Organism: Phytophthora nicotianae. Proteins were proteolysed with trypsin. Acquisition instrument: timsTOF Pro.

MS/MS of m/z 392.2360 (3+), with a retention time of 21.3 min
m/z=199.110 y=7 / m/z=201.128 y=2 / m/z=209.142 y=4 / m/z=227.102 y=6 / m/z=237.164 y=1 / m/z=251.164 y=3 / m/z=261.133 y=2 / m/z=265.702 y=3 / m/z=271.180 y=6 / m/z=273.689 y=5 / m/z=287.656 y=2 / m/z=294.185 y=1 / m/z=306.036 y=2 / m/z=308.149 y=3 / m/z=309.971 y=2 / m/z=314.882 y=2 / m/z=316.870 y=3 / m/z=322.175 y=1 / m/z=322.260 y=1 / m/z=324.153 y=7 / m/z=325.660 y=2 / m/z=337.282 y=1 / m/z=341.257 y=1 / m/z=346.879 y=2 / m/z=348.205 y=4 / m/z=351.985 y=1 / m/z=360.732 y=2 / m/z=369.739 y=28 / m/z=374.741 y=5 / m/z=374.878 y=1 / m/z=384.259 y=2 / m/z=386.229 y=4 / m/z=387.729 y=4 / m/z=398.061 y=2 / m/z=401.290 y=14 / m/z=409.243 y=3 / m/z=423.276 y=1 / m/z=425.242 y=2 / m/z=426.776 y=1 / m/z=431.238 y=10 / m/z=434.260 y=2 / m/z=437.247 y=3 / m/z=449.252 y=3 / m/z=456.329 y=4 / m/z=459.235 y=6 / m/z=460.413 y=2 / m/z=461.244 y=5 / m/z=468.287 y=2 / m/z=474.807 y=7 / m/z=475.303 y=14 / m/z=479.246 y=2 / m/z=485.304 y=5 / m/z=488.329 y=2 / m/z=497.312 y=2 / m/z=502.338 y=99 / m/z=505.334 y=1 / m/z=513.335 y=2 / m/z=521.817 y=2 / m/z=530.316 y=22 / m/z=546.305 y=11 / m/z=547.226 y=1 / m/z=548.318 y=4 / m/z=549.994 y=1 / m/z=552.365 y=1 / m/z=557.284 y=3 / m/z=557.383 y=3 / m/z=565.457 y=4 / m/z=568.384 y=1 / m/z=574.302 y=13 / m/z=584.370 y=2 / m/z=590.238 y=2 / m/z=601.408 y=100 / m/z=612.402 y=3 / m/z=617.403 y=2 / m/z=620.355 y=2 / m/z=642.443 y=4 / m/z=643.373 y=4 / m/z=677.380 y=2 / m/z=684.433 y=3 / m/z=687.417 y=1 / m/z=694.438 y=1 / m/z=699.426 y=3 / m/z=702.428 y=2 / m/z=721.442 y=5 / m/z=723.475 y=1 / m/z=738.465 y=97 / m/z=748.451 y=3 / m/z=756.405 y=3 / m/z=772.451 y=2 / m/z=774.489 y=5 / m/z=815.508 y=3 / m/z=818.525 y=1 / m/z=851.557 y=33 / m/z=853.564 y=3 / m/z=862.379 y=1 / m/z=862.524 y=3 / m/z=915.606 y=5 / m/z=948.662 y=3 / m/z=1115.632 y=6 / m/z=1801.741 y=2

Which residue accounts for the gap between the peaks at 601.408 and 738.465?
The spacing of 137.057 matches histidine (H), whose residue mass is 137.059.

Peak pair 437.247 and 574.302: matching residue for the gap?
Peak-to-peak difference 137.055; matches histidine (H), residue mass 137.059.

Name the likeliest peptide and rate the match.
#1 PEPLHVTIIR (prob. 99%)

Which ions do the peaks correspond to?
401.290 → y3 +IIR
502.338 → y4 +T
601.408 → y5 +V
738.465 → y6 +H
369.739 → y6^2+
851.557 → y7 +L
474.807 → y8^2+ +P
227.102 → b2 +PE
324.153 → b3 +P
437.247 → b4 +L
574.302 → b5 +H
287.656 → b5^2+
271.180 → y2-NH3
384.259 → y3-NH3
485.304 → y4-NH3
584.370 → y5-NH3
721.442 → y6-NH3
360.732 → y6-H2O^2+
530.316 → y9-H2O^2+
756.405 → b7-H2O
199.110 → a2
546.305 → a5
386.229 → prec-H2O^3+
348.205 → internal PLH